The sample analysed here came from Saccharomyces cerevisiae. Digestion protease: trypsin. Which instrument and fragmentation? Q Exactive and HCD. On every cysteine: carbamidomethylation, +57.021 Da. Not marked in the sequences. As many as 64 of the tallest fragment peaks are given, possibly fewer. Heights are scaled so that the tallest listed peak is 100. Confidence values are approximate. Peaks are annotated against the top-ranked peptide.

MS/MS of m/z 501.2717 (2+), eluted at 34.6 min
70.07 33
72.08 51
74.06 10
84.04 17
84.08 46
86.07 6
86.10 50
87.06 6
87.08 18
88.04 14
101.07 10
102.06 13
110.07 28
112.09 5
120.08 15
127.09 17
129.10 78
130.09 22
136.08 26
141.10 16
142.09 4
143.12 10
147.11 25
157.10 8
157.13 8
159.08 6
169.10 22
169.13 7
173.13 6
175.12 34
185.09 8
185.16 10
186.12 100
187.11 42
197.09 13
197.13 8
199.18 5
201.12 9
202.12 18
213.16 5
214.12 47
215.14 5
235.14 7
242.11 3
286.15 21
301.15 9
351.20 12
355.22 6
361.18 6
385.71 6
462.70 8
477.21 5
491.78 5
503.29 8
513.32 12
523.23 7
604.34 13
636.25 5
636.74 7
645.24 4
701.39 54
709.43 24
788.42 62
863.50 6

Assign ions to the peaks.
y1+ 175.12; y4+ 503.29; y5+ 604.34; y6+ 701.39; y6++ 351.20; y7+ 788.42; b2+ 214.12; b3+ 301.15; y7-H2O++ 385.71; b2-NH3+ 197.09; a1+ 87.06; a2+ 186.12; internal SP-CO 157.10; internal VS-H2O 169.10; internal SP 185.09; internal VS 187.11; imm P 70.07; imm V 72.08; imm T 74.06; imm L/I 86.10; imm R-NH3 112.09

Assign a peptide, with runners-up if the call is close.
NVSPTTNLR (high, 99%)